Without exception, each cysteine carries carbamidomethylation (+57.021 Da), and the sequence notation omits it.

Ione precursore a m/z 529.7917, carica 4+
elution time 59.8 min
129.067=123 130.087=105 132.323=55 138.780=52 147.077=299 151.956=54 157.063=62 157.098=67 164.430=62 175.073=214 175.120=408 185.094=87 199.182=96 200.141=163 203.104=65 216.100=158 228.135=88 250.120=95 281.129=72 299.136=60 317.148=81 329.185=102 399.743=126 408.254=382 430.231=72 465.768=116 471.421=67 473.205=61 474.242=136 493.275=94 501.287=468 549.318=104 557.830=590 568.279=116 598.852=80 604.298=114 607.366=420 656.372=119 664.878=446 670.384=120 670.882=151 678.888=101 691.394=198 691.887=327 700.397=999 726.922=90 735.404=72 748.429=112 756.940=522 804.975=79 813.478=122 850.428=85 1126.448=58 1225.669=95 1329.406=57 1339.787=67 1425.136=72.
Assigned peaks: a2 = 147.077 | b2-H2O = 157.063 | b2 = 175.073 | y1 = 175.120 | int TT-H2O = 185.094 | int NL-CO = 200.141 | int TT = 203.104 | int TN = 216.100 | int NL = 228.135 | int TTN-H2O = 299.136 | int TTN = 317.148 | int TNL = 329.185 | y6-NH3 2+ = 399.743 | y6 2+ = 408.254 | int TTNL = 430.231 | y7 2+ = 465.768 | b5-H2O = 473.205 | y8 2+ = 501.287 | y9-NH3 2+ = 549.318 | y9 2+ = 557.830 | y10-NH3 2+ = 598.852 | b6 = 604.298 | y10 2+ = 607.366 | y11 2+ = 664.878 | y12-H2O 2+ = 691.394 | y12-NH3 2+ = 691.887 | y12 2+ = 700.397 | y13-NH3 2+ = 748.429 | y13 2+ = 756.940 | y14-NH3 2+ = 804.975 | y14 2+ = 813.478
Candidate: SSTTNLIADVLADTINRRR [99%]
Modifications: none
Precursor mass error: -0.9 ppm
Explained intensity: 76%
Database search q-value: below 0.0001
Residues whose order the peaks leave open: T3-N5, T14-R18

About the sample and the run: Peptides were generated by digestion with trypsin. For these measurements the instrument was Orbitrap Exploris 480 and fragmentation was done by HCD.